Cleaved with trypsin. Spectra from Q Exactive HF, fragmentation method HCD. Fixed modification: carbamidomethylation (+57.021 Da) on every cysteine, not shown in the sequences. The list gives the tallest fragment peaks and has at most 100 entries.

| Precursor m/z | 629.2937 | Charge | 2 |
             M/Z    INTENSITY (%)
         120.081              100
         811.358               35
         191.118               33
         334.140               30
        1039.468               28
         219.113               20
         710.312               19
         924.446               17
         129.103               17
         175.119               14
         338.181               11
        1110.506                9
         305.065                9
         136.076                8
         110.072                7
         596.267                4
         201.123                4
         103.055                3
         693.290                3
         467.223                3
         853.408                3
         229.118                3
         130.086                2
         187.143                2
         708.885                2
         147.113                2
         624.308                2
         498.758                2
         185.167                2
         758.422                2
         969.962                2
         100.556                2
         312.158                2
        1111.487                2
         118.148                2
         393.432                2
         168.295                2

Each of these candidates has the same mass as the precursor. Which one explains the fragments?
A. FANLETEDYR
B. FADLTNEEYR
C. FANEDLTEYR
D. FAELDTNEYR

B

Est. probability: 99%
Peak annotations:
| m/z | ion |
|---|---|
| 120.081 | Imm-F |
| 136.076 | Imm-Y |
| 175.119 | y1 |
| 191.118 | a2 |
| 201.123 | internal DL-CO |
| 219.113 | b2 |
| 229.118 | internal DL |
| 334.140 | b3 |
| 338.181 | y2 |
| 467.223 | y3 |
| 596.267 | y4 |
| 693.290 | y5-NH3 |
| 710.312 | y5 |
| 811.358 | y6 |
| 924.446 | y7 |
| 1039.468 | y8 |
| 1110.506 | y9 |